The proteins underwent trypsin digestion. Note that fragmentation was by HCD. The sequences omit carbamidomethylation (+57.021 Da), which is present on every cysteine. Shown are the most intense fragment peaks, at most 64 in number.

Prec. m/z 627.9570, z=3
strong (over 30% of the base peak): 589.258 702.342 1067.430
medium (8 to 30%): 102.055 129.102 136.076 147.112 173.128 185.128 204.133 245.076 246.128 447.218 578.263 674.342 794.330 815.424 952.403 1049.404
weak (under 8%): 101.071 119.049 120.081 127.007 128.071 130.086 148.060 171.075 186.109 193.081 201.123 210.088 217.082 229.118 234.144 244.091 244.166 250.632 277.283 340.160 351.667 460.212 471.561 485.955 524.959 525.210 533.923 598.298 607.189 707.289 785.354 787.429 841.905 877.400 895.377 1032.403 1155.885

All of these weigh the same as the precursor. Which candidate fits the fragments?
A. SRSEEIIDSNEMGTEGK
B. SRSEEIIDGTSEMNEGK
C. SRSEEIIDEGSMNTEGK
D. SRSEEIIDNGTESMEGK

Chosen: B (SRSEEIIDGTSEMNEGK).

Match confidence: 0.99
Fragment annotation:
- b6, 702.342
- b5, 589.258
- y10, 1067.430
- b7, 815.424
- y7, 794.330
- y1-H2O, 129.102
- y10-H2O, 1049.404
- y5, 578.263
- y1, 147.112
- a6, 674.342
- immonium E, 102.055
- y2, 204.133
- y4, 447.218
- y9, 952.403
- internal SE, 217.082
- y8, 895.377
- internal ID-CO, 201.123
- b4, 460.212
- y1-NH3, 130.086
- y10-H2O^2, 525.210
- internal ID, 229.118
- a7, 787.429
- internal NE, 244.091